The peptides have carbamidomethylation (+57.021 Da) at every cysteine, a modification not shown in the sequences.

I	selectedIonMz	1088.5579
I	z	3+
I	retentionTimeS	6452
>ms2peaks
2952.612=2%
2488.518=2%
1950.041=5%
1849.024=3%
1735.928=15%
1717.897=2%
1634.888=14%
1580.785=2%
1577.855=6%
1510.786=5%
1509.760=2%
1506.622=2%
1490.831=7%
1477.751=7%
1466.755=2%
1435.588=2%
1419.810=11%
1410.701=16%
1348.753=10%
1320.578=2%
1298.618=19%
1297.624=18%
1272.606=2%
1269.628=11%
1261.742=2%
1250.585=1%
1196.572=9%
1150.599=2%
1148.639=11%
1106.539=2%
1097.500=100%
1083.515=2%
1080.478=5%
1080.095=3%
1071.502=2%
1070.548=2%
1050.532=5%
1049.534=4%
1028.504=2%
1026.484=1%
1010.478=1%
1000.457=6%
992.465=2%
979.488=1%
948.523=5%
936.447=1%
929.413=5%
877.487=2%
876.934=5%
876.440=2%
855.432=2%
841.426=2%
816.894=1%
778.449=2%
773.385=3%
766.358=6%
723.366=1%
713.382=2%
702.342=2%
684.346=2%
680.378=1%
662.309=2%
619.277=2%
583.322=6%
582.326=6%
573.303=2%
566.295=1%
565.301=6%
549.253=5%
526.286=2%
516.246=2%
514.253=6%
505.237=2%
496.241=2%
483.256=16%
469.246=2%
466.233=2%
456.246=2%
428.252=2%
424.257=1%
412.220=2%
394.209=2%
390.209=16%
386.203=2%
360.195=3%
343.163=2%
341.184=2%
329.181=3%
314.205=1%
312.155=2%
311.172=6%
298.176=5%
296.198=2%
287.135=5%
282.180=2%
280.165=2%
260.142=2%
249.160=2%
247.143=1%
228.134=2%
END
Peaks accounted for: y3 = 390.209, y4 = 505.237, y5 = 619.277, y6 = 766.358, y7 = 929.413, y8 = 1000.457, y9 = 1097.500, y9²⁺ = 549.253, y10 = 1196.572, y11 = 1297.624, y12 = 1410.701, y13 = 1509.760, y14 = 1580.785, b2 = 260.142, y9-NH3 = 1080.478, b18-NH3 = 1950.041, internal TVP-H2O = 280.165, internal TVP = 298.176, y11 isotope = 1298.618
Peptide: MKETAEAYLGQPVKHAVITVPAYFNDSQR, 0.99
Molecular formula: C146H227N39O44S
Intensity explained: 45%
Measured neutral mass: 3262.652 Da
Residues the ladder does not order: M1-K2, E3-H15, S27-R29

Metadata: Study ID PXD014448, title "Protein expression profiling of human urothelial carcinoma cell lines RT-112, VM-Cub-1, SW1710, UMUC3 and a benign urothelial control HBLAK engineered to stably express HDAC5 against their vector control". The specimen is from Homo sapiens. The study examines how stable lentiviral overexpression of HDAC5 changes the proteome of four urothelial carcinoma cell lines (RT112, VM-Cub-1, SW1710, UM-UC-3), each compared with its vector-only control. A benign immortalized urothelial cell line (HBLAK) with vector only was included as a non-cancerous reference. Recorded for this sample: strain: RT-112; material: cultured cells; genotype: empty vector control; health: urothelial carcinoma; medium: DMEM GlutaMAX with 10% fetal calf serum. Protease for the digest: trypsin. Instrument: Q Exactive (fragmentation by HCD).